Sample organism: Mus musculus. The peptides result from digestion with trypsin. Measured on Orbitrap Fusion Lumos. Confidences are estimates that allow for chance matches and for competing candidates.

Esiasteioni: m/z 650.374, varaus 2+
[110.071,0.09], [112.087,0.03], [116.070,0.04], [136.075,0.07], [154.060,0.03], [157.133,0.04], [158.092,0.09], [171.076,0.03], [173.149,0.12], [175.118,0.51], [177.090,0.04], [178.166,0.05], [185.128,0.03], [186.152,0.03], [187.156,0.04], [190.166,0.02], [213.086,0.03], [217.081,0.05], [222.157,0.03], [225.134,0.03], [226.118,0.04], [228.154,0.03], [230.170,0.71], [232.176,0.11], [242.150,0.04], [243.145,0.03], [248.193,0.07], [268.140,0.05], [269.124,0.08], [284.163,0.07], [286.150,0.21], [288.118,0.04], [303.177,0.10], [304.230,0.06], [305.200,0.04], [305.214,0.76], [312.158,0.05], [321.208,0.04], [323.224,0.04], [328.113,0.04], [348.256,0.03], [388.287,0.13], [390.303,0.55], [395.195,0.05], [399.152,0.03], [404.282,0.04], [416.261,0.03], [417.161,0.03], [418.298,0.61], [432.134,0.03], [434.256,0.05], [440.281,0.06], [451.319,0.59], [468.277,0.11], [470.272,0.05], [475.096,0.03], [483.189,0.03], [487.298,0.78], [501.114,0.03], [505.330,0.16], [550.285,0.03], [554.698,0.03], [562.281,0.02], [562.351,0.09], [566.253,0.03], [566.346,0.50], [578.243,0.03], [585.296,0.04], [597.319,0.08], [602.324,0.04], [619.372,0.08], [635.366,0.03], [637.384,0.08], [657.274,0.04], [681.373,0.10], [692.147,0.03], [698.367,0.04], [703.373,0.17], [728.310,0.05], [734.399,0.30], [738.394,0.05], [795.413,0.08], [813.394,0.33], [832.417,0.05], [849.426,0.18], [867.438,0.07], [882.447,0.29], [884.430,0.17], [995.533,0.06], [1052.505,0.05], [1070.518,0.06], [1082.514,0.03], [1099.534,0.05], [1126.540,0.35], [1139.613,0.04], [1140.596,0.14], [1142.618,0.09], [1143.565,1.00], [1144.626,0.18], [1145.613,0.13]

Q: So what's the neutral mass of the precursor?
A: It is 1298.733 Da, since (m/z − 1.00728) × 2 gives that value.

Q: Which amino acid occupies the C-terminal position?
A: Lysine (K)

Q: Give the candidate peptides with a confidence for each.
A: [TMTpro]-ISGGN[Deamidated]DK[TMTpro]
How sure: confident
Next best: -

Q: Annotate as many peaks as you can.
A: 305.214 [tag ion]; 418.298 [b1]; 451.319 [y1]; 390.303 [a1]; 566.346 [y2]; 734.399 [b5]; 882.447 [y6]; 849.426 [b6]; 505.330 [b2]; 681.373 [y3]; 562.351 [b3]; 619.372 [b4]; 795.413 [y5]; 738.394 [y4]

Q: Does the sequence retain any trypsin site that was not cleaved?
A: No.

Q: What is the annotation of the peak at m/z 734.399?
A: m/z 734.399 = b5; the first 5 residues (ISGGN), charge 1+.